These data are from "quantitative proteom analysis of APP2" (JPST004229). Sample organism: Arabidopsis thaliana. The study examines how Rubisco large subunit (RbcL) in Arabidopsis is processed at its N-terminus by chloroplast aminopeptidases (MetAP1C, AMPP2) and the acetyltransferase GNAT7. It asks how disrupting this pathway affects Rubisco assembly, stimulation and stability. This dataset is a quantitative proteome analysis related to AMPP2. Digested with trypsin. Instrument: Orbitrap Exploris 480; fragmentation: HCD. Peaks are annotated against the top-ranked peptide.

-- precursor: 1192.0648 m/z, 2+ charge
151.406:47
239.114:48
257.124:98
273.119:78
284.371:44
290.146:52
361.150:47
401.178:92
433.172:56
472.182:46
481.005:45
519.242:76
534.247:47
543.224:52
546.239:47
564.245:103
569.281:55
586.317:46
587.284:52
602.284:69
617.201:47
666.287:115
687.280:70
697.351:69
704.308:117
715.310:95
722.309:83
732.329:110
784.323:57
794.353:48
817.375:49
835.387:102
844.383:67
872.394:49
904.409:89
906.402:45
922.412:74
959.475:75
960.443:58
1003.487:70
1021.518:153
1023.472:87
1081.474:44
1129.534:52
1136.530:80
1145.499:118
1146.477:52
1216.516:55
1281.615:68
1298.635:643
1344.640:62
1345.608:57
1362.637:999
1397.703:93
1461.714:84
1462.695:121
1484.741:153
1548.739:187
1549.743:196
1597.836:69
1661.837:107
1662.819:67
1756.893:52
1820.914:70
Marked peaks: 666.287 y5, 794.353 y6, 1023.472 y8, 1136.530 y9, 1362.637 y11, 1548.739 y13, 1661.837 y14, 273.119 b3, 401.178 b4, 564.245 b5, 722.309 b7, 835.387 b8, 922.412 b9, 1461.714 b14, 1298.635 y11-64, 1344.640 y11-18, 1345.608 y11-17, 1397.703 y12-64, 1484.741 y13-64, 546.239 b5-18, 704.308 b7-18, 817.375 b8-18, 904.409 b9-18, 1003.487 b10-18, 257.124 int QQ, 697.351 int PELTQQ, 1549.743 y13 M+1
Candidate peptides: {"GSQQYSALSVPELTQQM(ox)WDAK": "secure, 99%"}
Elemental formula: C103H159N27O36S
Precursor neutral mass: 2382.115 Da